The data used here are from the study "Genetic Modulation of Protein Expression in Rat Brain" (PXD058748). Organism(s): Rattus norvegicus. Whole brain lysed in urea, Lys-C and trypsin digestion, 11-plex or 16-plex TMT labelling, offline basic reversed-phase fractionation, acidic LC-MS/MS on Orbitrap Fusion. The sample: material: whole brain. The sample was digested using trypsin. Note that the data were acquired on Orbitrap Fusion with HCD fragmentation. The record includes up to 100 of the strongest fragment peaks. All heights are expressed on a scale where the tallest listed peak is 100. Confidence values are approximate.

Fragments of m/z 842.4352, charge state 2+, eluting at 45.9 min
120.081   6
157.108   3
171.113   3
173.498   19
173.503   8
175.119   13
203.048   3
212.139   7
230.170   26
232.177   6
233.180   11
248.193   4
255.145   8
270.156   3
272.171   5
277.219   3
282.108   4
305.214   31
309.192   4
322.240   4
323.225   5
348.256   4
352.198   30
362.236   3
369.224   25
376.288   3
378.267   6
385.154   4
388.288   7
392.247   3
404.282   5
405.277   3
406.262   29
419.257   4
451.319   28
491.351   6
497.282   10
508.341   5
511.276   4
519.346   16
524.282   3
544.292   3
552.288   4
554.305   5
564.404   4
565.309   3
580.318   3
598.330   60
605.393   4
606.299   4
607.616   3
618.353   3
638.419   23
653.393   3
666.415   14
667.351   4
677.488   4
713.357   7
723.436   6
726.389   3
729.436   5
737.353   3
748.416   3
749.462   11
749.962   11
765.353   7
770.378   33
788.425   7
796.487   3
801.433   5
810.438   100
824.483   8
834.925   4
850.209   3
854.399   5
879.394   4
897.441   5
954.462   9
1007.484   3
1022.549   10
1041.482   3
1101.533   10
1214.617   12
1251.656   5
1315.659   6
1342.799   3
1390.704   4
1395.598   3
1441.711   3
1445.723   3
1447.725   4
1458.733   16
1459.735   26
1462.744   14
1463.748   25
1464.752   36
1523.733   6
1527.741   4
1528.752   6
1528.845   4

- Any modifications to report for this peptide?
  Yes. Mods: a TMTpro tag on the N-terminus and oxidation on M6.

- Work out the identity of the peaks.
  y1 +R: 175.119
y2 +P: 272.171
y3 +P: 369.224
y4 +Q: 497.282
y5 +T: 598.330
y6 +D: 713.357
b1 +[TMTpro]-T: 406.262
b2 +L: 519.346
b3 +F: 666.415
b4 +G: 723.436
b5 +T: 824.483
b9: 1315.659
y1-H2O: 157.108
y2-NH3: 255.145
y3-NH3: 352.198
y5-H2O: 580.318
y8-CH4SO: 897.441
y9-CH4SO: 954.462
y10-CH4SO: 1101.533
y11-CH4SO: 1214.617
b7-CH4SO: 1022.549
b9-CH4SO: 1251.656
a1: 378.267
a2: 491.351
a3: 638.419
a5: 796.487
precursor-CH4SO^2: 810.438
immonium F: 120.081
cleaved tag: 305.214

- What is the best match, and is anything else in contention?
  [TMTpro]-TLFGTM[Oxidation]DTQPPR
Estimated probability: 99%
Runners-up: nothing close

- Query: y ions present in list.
  y1, y2, y3, y4, y5 and y6.